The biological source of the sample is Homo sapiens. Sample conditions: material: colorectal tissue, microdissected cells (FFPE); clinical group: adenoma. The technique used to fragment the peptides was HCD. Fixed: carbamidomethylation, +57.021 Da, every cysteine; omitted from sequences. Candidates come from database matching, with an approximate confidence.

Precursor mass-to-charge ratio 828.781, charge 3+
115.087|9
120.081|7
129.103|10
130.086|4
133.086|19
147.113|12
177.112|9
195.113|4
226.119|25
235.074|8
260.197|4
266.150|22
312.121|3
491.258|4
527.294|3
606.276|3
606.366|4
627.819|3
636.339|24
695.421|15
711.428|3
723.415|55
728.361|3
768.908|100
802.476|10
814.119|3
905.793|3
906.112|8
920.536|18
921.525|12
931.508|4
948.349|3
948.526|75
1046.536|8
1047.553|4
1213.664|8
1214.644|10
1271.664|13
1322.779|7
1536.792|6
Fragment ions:
768.908 y14 2+
948.526 b9
723.415 b7
226.119 int. PQ
636.339 y11 2+
266.150 int. PPA
920.536 a9
695.421 a7
1271.664 y11
147.113 y1
802.476 y7
129.103 y1-H2O
1046.536 y9
1213.664 b12
120.081 Imm-F
1536.792 y14
195.113 int. PP
606.366 y5
260.197 y2
130.086 y1-NH3
491.258 int. PQPPA
627.819 y11-NH3 2+
527.294 b5
Interpretation: (ac)-SARLGPVPQPPAPQDEPVFAQLK
Chance of being right: 0.90
Lower-ranked matches: none
Modifications: acetylation on the N-terminus
Calculated mass: 2483.3173 Da
Matched intensity: 80%
Protein: Krueppel-like factor 5 (KLF5, Q13887)
Residues: 9-31
Species: Homo sapiens
Observed mass: 2483.321 Da
Order not shown by the fragments: S1-G5, P6-V7, P8-Q9, P10-A12, P13-Q14, D15-E16, P17-V18, F19-Q21